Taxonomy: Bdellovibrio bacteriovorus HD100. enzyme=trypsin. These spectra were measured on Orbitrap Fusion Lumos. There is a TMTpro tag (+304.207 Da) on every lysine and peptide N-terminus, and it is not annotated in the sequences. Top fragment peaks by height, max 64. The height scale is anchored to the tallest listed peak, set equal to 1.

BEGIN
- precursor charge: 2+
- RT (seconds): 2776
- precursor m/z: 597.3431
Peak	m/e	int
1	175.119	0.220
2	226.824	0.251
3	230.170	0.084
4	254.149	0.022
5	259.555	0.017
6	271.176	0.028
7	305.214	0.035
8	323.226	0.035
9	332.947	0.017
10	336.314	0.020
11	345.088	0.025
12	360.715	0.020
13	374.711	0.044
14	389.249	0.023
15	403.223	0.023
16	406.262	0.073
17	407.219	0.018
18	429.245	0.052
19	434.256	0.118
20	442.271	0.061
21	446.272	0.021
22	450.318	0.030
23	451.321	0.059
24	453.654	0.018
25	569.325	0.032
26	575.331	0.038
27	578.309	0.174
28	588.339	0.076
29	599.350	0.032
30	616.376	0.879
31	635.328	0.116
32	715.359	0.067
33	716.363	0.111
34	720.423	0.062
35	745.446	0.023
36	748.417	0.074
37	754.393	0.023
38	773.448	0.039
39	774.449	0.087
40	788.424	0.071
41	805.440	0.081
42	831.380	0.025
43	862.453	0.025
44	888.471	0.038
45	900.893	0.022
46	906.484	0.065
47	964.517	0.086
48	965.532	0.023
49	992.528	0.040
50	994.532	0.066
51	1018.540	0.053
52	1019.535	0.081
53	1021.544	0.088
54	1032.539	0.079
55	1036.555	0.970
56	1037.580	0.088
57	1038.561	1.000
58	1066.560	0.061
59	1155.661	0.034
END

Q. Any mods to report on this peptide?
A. None.

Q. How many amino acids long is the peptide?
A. Number of residues: 9.

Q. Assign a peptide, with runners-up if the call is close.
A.
1. TGDGIGTLR | high, 99%

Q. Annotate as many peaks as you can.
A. 175.12 is y1, 271.18 is y2-NH3, 305.21 is tag ion, 389.25 is y3, 406.26 is b1, 429.25 is y4-NH3, 446.27 is y4, 578.31 is b3, 588.34 is prec-H2O 2+, 599.35 is y6-NH3, 616.38 is y6, 635.33 is b4, 720.42 is a5, 748.42 is b5, 788.42 is y8, 805.44 is b6, 888.47 is b7-H2O, 906.48 is b7

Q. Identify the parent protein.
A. Secreted trypsin-like serine protease (Bd3481, Q6MHQ9), residues 204 to 212.

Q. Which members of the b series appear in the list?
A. b1, b3, b4, b5, b6 and b7.